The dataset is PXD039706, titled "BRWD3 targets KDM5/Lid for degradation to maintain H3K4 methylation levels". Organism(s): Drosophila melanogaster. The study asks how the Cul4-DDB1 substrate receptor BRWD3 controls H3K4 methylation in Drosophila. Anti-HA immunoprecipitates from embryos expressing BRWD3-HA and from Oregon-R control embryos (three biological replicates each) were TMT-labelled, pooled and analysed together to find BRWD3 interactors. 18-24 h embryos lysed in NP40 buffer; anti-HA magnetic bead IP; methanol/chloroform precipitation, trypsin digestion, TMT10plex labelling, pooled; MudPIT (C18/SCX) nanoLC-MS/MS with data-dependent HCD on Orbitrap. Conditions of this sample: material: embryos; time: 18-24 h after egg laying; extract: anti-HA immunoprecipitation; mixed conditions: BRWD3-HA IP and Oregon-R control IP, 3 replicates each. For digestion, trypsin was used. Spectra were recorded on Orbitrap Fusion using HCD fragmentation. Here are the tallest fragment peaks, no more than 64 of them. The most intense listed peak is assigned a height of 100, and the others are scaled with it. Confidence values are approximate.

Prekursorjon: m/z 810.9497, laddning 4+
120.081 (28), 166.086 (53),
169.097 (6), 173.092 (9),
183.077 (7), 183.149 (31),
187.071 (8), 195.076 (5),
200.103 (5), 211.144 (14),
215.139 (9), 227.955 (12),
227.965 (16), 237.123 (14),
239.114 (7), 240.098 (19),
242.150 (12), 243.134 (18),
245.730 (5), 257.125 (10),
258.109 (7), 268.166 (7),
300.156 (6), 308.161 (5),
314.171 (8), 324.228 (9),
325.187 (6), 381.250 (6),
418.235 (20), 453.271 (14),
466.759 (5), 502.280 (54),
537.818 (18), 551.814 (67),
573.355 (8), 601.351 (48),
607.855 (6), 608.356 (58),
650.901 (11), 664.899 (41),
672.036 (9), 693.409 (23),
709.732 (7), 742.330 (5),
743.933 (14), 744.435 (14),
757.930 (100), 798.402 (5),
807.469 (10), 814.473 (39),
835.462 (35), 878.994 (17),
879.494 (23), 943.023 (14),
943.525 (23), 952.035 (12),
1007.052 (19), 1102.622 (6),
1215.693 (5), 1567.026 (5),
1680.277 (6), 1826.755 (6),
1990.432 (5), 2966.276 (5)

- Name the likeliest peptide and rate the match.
  [TMT6plex]-GSGAVPHPAVLIGELEQQLLQANPILEAF (prob. 99%)

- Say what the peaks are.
  120.081: imm F
166.086: y(1)
169.097: int PA
183.149: int PI-CO
187.071: int GE
200.103: int QA
211.144: int PI
215.139: int EL-CO
237.123: y(2)
240.098: int EQ-H2O
242.150: int QL
243.134: int EL
257.125: int QQ
258.109: int EQ
268.166: int AVP
300.156: int IGE
314.171: int LEA
324.228: int PIL
325.187: int NPI
381.250: int PAVL
418.235: b(7)++
453.271: int PILE
466.759: b(8)++
502.280: b(4)
551.814: b(10)++
573.355: a(5)
601.351: b(5)
608.356: b(11)++
664.899: b(12)++
693.409: b(13)++
757.930: b(14)++
807.469: a(7)
814.473: b(15)++
835.462: b(7)
878.994: b(16)++
879.494: b(16)++ M+1
943.023: b(17)++
943.525: b(17)++ M+1
1007.052: b(18)++
1102.622: b(10)